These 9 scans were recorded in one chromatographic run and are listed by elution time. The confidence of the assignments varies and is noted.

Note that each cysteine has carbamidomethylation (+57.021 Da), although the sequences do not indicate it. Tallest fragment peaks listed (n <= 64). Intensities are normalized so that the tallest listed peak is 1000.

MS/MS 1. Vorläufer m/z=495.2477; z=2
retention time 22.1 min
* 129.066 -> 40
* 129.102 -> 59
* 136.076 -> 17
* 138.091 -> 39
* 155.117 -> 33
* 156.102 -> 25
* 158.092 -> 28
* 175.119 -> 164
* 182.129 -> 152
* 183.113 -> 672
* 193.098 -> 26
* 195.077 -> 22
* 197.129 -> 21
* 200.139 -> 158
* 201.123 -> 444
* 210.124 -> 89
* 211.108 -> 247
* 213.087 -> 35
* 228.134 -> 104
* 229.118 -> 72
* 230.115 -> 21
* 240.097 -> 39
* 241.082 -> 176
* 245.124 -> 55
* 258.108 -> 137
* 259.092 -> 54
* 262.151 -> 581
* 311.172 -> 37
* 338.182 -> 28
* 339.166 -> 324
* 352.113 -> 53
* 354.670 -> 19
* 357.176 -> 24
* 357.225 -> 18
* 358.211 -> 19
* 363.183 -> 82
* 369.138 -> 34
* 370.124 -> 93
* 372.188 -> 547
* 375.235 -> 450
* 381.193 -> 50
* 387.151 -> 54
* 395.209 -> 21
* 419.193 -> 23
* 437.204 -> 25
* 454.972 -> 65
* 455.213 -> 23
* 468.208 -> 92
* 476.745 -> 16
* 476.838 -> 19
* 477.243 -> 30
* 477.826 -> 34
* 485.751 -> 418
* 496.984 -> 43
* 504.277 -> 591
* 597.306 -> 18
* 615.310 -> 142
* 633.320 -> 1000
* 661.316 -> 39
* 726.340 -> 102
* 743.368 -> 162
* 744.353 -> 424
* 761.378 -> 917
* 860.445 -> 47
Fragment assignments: 158.092 y1-NH3; 175.119 y1; 200.139 internal-VQ-CO; 201.123 a2; 211.108 b2-H2O; 228.134 internal-VQ; 229.118 b2; 230.115 internal-QE-CO; 240.097 internal-QE-H2O; 241.082 internal-EE-H2O; 245.124 y2-NH3; 258.108 internal-QE; 259.092 internal-EE; 262.151 y2; 339.166 b3-H2O; 357.176 b3; 357.225 y3-H2O; 358.211 y3-NH3; 369.138 internal-QEE-H2O; 372.188 y6-H2O++; 375.235 y3; 381.193 y6++; 387.151 internal-QEE; 468.208 b4-H2O; 504.277 y4; 615.310 y5-H2O; 633.320 y5; 743.368 y6-H2O; 744.353 y6-NH3; 761.378 y6; 860.445 y7
Top candidate: Q[+0.9840]VQEEISR (confidence 95%)

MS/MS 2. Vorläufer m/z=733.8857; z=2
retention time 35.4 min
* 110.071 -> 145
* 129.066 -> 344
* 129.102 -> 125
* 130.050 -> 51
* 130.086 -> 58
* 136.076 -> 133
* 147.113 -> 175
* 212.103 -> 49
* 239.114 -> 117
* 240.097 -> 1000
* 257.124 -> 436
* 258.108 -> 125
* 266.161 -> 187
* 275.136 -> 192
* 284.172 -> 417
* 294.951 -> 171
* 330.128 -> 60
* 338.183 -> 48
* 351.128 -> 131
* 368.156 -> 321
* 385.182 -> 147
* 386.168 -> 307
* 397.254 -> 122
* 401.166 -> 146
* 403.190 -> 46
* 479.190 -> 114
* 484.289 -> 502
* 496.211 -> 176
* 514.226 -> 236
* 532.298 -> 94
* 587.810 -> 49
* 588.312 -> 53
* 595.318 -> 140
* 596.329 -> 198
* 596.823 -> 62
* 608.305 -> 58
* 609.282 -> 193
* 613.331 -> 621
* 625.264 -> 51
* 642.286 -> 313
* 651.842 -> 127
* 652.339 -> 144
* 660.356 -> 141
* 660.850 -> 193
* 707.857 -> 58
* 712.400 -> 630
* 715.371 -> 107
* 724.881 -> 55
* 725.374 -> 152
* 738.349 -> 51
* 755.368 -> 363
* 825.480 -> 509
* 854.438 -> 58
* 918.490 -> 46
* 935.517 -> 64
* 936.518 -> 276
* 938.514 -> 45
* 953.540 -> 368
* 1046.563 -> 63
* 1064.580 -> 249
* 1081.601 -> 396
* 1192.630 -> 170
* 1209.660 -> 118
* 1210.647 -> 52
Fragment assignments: 110.071 imm. H; 129.102 y1-H2O; 130.050 b1; 130.086 y1-NH3; 147.113 y1; 240.097 b2-H2O; 257.124 internal-QQ; 258.108 b2; 266.161 y2-H2O; 284.172 y2; 338.183 internal-SLH; 368.156 b3-H2O; 385.182 internal-QQQ; 386.168 b3; 397.254 y3; 484.289 y4; 496.211 b4-H2O; 514.226 b4; 532.298 y9-H2O++; 595.318 y5-H2O; 596.329 y10-H2O++; 596.823 y10-NH3++; 613.331 y5; 625.264 b5-NH3; 642.286 b5; 660.356 y11-H2O++; 660.850 y11-NH3++; 712.400 y6; 724.881 p-H2O++; 725.374 p-NH3++; 738.349 b6-NH3; 755.368 b6; 825.480 y7; 854.438 b7; 936.518 y8-NH3; 953.540 y8; 1064.580 y9-NH3; 1081.601 y9; 1192.630 y10-NH3; 1209.660 y10
Top candidate: [+42.0106]-SQQQQLVESLHK (confidence 99%)

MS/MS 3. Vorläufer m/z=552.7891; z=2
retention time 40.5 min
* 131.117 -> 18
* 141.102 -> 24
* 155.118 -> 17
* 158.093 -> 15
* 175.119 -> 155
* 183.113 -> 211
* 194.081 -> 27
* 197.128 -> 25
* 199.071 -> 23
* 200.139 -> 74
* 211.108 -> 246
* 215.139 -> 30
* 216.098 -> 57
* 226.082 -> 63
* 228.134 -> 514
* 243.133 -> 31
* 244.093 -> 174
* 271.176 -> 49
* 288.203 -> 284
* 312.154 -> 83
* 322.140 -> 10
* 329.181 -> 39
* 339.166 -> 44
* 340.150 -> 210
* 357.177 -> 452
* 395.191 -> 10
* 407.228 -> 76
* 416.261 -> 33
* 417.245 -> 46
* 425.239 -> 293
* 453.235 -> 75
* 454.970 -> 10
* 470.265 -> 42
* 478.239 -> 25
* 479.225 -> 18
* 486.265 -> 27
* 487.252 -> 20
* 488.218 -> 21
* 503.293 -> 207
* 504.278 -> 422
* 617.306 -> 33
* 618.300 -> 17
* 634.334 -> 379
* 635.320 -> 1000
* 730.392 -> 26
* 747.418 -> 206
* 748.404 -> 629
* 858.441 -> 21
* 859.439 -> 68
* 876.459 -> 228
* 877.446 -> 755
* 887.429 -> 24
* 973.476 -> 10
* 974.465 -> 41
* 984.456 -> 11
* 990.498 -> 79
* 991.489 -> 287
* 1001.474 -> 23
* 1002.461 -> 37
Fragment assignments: 158.093 y1-NH3; 175.119 y1; 200.139 a2; 211.108 b2-NH3; 215.139 internal-EL-CO; 216.098 internal-NE-CO; 226.082 internal-NE-H2O; 228.134 b2; 243.133 internal-EL; 244.093 internal-NE; 271.176 y2-NH3; 288.203 y2; 329.181 a3; 339.166 b3-H2O; 340.150 b3-NH3; 357.177 b3; 417.245 y3; 453.235 b4-NH3; 470.265 b4; 486.265 y4-H2O; 487.252 y4-NH3; 488.218 internal-NELM; 504.278 y4; 617.306 y5-H2O; 635.320 y5; 730.392 y6-H2O; 748.404 y6; 859.439 y7-H2O; 877.446 y7; 973.476 y8-H2O; 974.465 y8-NH3; 991.489 y8
Top candidate: LNELMSQ[+0.9840]IR (confidence 99%)

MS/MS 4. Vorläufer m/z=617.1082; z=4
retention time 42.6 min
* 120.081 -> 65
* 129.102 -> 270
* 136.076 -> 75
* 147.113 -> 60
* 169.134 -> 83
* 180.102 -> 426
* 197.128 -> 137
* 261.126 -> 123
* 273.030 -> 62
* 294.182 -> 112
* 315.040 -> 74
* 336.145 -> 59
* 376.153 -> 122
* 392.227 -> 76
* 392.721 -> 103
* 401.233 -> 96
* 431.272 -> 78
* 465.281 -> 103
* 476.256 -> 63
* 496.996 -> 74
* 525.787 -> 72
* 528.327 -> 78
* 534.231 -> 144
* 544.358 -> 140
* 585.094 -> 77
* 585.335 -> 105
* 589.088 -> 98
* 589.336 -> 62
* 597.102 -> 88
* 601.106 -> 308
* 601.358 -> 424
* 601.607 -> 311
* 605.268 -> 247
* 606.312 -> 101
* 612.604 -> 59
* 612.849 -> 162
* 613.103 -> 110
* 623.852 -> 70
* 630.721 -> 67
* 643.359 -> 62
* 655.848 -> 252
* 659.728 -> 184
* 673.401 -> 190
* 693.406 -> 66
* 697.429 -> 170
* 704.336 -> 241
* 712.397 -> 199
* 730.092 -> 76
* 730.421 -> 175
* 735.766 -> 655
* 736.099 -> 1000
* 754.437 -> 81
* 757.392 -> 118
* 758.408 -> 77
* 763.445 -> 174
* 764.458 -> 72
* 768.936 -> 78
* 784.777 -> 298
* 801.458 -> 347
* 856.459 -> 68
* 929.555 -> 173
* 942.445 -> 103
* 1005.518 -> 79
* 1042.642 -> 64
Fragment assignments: 129.102 y1-H2O; 147.113 y1; 197.128 b2-CH4SO; 261.126 b2; 376.153 b3; 392.227 y6-H2O++; 392.721 y6-NH3++; 401.233 y6++; 431.272 y3; 465.281 y7++; 544.358 y4; 601.106 p-CH4SO++++; 601.358 p-CH4SO++++ isotope; 601.607 p-CH4SO++++ 2nd isotope; 606.312 b10++; 612.604 p-H2O++++; 612.849 p-NH3++++; 613.103 p-NH3++++ isotope; 630.721 y15+++; 655.848 b11++; 659.728 y16+++; 673.401 y5; 697.429 y17+++; 712.397 b12++; 735.766 y18+++; 736.099 y18+++ isotope; 768.936 b13++; 784.777 y19+++; 801.458 y6; 929.555 y7; 1042.642 y8
Top candidate: LM[+15.9949]DLSHRTLQVLIKQEIQRK (confidence 99%)

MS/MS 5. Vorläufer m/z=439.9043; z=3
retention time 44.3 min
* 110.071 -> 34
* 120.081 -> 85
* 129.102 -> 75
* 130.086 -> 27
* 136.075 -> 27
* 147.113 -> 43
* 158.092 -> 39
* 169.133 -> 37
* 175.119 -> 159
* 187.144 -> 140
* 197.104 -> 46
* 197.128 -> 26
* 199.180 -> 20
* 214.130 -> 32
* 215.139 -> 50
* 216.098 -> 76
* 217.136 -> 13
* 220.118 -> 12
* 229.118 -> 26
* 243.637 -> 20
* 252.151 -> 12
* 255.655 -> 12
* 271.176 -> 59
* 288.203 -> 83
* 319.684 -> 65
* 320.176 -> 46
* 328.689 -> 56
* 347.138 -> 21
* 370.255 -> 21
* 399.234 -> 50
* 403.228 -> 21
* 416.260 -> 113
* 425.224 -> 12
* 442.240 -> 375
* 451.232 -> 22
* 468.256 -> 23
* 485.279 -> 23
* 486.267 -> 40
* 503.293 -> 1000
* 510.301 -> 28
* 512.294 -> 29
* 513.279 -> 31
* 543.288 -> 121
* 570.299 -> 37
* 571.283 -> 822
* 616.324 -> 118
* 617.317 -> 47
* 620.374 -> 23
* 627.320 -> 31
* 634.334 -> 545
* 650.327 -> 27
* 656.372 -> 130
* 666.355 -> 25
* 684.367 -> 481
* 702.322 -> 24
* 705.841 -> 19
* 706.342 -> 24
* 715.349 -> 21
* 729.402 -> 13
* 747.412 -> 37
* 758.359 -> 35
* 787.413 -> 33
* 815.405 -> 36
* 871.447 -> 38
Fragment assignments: 158.092 y1-NH3; 175.119 y1; 197.104 b2-NH3; 214.130 b2; 216.098 internal-SQ; 229.118 internal-LN[+0.9840]; 243.637 y4-NH3++; 252.151 y4++; 271.176 y2-NH3; 288.203 y2; 347.138 internal-MSQ; 399.234 y3-NH3; 416.260 y3; 442.240 b4; 485.279 y4-H2O; 486.267 y4-NH3; 503.293 y4; 543.288 a5; 571.283 b5; 616.324 y5-H2O; 634.334 y5; 656.372 a6; 666.355 b6-H2O; 684.367 b6; 729.402 y6-H2O; 747.412 y6; 787.413 a7; 815.405 b7
Top candidate: GRLN[+0.9840]ELMSQIR (confidence 99%)

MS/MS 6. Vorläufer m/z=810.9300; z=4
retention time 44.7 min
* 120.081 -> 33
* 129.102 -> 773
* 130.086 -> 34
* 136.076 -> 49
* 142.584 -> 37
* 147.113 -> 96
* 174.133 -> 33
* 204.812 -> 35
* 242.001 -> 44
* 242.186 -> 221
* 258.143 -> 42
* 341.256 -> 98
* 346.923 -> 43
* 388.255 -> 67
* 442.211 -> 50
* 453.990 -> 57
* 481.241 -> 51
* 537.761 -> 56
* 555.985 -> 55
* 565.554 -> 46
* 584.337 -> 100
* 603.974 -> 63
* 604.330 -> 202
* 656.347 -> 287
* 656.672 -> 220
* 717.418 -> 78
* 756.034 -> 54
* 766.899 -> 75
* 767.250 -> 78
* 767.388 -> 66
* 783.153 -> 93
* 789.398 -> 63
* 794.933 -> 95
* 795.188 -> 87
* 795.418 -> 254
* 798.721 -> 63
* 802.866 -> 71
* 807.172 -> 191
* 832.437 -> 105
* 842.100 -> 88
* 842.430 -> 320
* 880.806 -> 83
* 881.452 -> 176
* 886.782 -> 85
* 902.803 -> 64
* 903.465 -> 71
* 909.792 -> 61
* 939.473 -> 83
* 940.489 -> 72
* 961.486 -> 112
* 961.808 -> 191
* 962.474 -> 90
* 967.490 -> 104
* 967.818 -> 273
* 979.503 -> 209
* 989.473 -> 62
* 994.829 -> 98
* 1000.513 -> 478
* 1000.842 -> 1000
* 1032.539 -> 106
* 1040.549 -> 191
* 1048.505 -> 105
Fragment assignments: 129.102 y1-H2O; 130.086 y1-NH3; 147.113 y1; 242.186 b2; 258.143 y2-NH3; 341.256 b3; 388.255 y3; 481.241 y8++; 584.337 b5; 604.330 y5; 656.347 b16+++; 717.418 y6; 794.933 p-CH4SO++++; 795.188 p-CH4SO++++ isotope; 832.437 y7; 842.100 b21+++; 961.486 y8; 967.490 y24+++; 967.818 y24+++ isotope; 1000.513 y25+++; 1000.842 y25+++ isotope; 1040.549 b17++; 1048.505 y9
Top candidate: LKVQDQM[+15.9949]TKQHQTRLDIISEDISELQK (confidence 90%)

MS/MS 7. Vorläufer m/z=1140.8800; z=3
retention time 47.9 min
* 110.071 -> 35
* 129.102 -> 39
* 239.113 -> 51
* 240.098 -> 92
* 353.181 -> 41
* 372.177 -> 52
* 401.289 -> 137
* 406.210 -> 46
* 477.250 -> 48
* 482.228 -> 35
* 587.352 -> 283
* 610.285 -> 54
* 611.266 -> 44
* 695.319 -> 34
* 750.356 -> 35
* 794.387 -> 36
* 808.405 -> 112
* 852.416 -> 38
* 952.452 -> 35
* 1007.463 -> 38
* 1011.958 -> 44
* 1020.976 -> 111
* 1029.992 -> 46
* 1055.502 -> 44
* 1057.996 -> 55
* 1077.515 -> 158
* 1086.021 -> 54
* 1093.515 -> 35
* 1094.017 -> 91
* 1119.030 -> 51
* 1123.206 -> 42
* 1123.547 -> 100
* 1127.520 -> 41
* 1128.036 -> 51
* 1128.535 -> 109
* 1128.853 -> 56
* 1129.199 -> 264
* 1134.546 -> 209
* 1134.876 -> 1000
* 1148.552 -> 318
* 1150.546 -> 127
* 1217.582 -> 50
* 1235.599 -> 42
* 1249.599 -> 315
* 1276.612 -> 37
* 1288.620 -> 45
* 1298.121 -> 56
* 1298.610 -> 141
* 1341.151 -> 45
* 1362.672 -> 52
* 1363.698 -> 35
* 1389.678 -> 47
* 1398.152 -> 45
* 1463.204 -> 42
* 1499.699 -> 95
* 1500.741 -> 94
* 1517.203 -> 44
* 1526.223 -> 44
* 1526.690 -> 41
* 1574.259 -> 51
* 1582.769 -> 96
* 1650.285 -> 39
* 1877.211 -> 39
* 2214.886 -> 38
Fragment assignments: 110.071 imm. H; 129.102 y1-H2O; 239.113 b2-H2O; 240.098 b2-NH3; 353.181 b3-NH3; 372.177 internal-IEE; 406.210 y3; 477.250 y4; 482.228 b4-NH3; 610.285 b5-H2O; 611.266 b5-NH3; 695.319 y6; 750.356 y13++; 808.405 y7; 852.416 b7-H2O; 952.452 b17-H2O++; 1007.463 y18++; 1020.976 b18-H2O++; 1029.992 b18++; 1055.502 y28+++; 1057.996 y19++; 1077.515 b19-H2O++; 1093.515 y20++; 1128.036 b20-H2O++; 1128.535 b20-NH3++; 1134.876 p-H2O+++; 1148.552 y10; 1217.582 b10-H2O; 1235.599 b10; 1249.599 y11; 1288.620 b11-H2O; 1298.121 b23-H2O++; 1298.610 b23-NH3++; 1362.672 y12; 1389.678 b12-H2O; 1398.152 b25-H2O++; 1499.699 b27-NH3++; 1517.203 y27-H2O++; 1526.223 y27++; 1574.259 y28-NH3++; 1582.769 y28++
Top candidate: QQIEELEN[+0.9840]HLATQANNSHITPQDLSMAMQK (confidence 65%) or QQIEELENHLATQANN[+0.9840]SHITPQDLSMAMQK (confidence 5%) or QQIEELENHLATQAN[+0.9840]NSHITPQDLSMAMQK (confidence 5%)
The fragments leave the site open.

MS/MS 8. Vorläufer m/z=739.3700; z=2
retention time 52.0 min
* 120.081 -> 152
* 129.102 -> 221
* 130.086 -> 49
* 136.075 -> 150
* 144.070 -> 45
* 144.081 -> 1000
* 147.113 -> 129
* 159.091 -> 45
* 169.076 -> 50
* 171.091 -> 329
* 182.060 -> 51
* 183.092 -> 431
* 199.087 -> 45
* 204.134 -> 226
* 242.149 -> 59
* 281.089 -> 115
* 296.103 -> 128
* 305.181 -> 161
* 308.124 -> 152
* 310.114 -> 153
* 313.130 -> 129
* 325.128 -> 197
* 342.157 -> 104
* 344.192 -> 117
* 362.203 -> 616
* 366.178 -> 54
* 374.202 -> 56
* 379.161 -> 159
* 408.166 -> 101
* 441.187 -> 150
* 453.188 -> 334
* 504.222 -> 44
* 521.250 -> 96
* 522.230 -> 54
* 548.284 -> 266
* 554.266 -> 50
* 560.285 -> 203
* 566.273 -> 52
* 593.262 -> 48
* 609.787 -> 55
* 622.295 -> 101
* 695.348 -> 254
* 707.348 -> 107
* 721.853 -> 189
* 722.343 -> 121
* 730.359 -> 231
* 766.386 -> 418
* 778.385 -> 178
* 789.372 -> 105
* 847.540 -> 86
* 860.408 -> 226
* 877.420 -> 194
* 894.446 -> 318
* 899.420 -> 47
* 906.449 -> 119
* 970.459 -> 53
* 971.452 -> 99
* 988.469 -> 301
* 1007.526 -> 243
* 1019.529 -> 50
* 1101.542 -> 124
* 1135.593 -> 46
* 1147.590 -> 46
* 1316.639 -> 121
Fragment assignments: 120.081 imm. F; 129.102 y1-H2O; 130.086 y1-NH3; 147.113 y1; 159.091 imm. W; 204.134 y2; 305.181 y3; 325.128 b2-H2O; 344.192 y4-H2O; 362.203 y4; 453.188 b3-H2O; 548.284 y5; 566.273 b4-H2O; 695.348 y6; 730.359 p-H2O++; 766.386 y7; 877.420 y8-NH3; 894.446 y8; 1007.526 y9; 1135.593 y10
Top candidate: [+42.0106]-WNQLQAFWGTGK (confidence 90%)

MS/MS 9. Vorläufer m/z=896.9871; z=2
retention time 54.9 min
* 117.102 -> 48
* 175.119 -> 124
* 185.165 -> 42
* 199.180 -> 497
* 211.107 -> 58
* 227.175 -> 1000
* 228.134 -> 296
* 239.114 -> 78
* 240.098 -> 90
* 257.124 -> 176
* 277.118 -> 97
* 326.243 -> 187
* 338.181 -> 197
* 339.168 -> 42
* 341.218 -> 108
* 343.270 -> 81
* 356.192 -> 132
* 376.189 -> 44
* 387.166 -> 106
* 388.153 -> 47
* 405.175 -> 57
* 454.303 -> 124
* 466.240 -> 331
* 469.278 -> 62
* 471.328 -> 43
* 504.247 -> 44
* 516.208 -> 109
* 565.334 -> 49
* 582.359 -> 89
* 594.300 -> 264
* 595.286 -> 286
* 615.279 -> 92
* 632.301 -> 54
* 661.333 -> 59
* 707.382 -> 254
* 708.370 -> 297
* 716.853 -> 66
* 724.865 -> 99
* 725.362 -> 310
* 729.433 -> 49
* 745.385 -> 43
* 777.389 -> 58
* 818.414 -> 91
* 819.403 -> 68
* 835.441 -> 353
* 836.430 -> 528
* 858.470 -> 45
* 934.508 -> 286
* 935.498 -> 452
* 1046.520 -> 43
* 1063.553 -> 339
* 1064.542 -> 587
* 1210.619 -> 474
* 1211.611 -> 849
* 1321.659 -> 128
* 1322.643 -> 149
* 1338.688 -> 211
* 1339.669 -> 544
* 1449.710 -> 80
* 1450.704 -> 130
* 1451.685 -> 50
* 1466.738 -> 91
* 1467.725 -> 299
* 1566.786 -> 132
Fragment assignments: 175.119 y1; 199.180 a2; 227.175 b2; 228.134 internal-VQ; 257.124 internal-QQ; 277.118 internal-FE; 326.243 b3; 338.181 y2; 341.218 internal-LVQ; 356.192 internal-VQQ; 376.189 internal-FEV; 387.166 internal-QFE-H2O; 405.175 internal-QFE; 454.303 b4; 466.240 y3; 469.278 internal-LVQQ; 504.247 internal-QFEV; 565.334 b5-NH3; 582.359 b5; 595.286 y4; 661.333 y10-H2O++; 708.370 y5; 725.362 y11-H2O++; 729.433 b6; 819.403 y6-NH3; 836.430 y6; 858.470 b7; 935.498 y7; 1046.520 y8-H2O; 1064.542 y8; 1211.611 y9; 1321.659 y10-H2O; 1322.643 y10-NH3; 1339.669 y10; 1449.710 y11-H2O; 1450.704 y11-NH3; 1467.725 y11; 1566.786 y12
Top candidate: ILVQQFEVQLQ[+0.9840]QYR (confidence 50%) or ILVQQFEVQ[+0.9840]LQQYR (confidence 45%)
The fragments leave the site open.

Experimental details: Origin (species): Homo sapiens. Protease: trypsin. The experiment used HCD for fragmentation.